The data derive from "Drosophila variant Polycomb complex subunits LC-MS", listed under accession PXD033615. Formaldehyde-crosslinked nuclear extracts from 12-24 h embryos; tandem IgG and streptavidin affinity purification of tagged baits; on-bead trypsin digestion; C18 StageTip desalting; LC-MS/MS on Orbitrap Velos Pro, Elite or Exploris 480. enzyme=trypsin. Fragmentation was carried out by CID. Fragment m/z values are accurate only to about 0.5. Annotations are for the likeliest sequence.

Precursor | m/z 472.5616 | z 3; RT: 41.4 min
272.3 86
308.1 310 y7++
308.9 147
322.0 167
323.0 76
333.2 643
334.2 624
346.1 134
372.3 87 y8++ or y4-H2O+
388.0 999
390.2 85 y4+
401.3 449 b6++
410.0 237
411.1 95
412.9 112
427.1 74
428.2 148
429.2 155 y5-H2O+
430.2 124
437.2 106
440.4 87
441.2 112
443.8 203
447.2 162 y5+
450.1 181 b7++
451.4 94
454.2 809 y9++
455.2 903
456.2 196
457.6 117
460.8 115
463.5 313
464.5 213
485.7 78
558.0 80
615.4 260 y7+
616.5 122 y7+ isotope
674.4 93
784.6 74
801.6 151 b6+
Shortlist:
  FNFTYQPAGSGAR (prob. 90%)
Precursor mass error: +0.0 ppm | Intensity explained: 30% | Precursor neutral mass: 1414.663 Da | Order not shown by the fragments: F1-T4, Y5-Q6, S10-R13